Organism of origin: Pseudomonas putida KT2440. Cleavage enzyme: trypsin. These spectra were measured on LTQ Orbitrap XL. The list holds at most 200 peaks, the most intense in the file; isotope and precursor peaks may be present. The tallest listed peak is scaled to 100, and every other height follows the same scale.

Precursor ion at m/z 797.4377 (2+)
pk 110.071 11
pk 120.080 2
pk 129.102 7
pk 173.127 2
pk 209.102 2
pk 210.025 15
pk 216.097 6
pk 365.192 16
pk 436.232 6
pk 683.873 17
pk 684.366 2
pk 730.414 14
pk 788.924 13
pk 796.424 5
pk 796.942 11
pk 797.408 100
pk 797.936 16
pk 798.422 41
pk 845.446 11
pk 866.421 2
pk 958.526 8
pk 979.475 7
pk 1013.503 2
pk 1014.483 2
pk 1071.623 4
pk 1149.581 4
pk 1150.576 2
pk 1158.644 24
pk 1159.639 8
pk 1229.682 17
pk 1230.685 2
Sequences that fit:
- LNHASLLDGGLLSGAR, probability 90%
Mods: none | Monoisotopic mass: 1592.8635 Da | Explained intensity: 42% | Source protein: 8-amino-7-oxononanoate synthase (bioF, Q88QX1) | Organism: Pseudomonas putida | Precursor neutral mass: 1592.861 Da | Order not shown by the fragments: L1-N2, G9-R16
Fragment ions: 110.071 imm. H, 209.102 internal HA, 216.097 internal SGA, 365.192 b3+, 436.232 b4+, 683.873 y14++, 730.414 y8+, 788.924 p-NH3++, 845.446 y9+, 958.526 y10+, 1071.623 y11+, 1158.644 y12+, 1159.639 y12+ isotope, 1229.682 y13+, 1230.685 y13+ isotope